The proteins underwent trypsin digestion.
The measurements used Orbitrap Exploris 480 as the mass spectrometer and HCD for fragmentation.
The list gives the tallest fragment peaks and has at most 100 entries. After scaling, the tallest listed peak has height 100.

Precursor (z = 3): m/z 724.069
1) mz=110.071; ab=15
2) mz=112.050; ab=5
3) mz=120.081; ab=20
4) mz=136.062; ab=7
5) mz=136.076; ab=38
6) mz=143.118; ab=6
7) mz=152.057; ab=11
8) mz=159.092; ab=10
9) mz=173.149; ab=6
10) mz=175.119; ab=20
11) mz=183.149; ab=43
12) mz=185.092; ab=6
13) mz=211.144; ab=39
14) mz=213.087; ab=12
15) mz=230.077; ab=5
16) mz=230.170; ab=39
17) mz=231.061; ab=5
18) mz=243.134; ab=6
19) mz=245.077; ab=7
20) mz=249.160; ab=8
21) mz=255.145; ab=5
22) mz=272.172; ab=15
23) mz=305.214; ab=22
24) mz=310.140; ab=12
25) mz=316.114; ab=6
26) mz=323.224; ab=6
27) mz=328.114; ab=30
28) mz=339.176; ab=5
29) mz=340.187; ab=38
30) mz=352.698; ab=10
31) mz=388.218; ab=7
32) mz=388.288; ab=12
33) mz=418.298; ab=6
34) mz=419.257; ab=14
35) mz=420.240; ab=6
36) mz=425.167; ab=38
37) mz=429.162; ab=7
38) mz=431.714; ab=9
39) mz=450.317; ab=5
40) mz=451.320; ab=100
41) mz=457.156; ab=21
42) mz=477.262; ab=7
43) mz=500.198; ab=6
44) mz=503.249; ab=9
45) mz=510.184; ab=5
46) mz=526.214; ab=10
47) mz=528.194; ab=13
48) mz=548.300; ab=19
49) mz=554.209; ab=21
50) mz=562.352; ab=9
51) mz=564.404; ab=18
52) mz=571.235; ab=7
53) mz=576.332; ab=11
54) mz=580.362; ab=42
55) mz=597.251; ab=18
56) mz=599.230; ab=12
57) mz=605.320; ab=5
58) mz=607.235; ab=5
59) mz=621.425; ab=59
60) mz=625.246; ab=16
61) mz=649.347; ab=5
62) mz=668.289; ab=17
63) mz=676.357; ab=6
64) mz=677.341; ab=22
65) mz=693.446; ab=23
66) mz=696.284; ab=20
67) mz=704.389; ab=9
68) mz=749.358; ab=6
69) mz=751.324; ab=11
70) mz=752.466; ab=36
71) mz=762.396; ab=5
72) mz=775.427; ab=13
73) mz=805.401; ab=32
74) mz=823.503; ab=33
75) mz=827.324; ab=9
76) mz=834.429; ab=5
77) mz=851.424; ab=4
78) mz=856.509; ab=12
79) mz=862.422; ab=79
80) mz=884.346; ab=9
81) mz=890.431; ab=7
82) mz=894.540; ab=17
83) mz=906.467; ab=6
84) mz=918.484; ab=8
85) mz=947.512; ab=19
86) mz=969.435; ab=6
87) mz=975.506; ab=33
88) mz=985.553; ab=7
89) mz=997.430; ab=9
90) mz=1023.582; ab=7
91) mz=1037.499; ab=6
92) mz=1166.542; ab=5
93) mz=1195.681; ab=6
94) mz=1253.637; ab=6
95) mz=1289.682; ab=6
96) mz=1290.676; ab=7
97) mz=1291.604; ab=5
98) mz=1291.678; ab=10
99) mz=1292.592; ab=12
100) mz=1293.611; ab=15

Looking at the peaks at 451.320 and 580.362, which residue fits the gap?
A difference of 129.042 is observed; it matches glutamate (E), residue mass 129.043.

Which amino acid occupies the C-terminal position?
Lysine, written K.

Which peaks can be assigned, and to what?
[(451.320, "y1 +K[TMTpro]"), (580.362, "y2 +E"), (693.446, "y3 +L"), (856.509, "y4 +Y"), (985.553, "y5 +E"), (1195.681, "y7 +PL"), (419.257, "b1 +[TMTpro]-N"), (548.300, "b2 +E"), (677.341, "b3 +E"), (805.401, "b4 +Q"), (862.422, "b5 +G"), (975.506, "b6 +I"), (562.352, "y2-H2O"), (649.347, "a3"), (834.429, "a5"), (947.512, "a6"), (340.187, "int(PLE)"), (503.249, "int(PLEY)"), (136.076, "imm Y"), (305.214, "whole tag")]

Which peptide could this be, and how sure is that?
[TMTpro]-NEEQGIPLEYLEK[TMTpro]
Match probability: 99%
Runners-up: none

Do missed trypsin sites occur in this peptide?
Count: 0.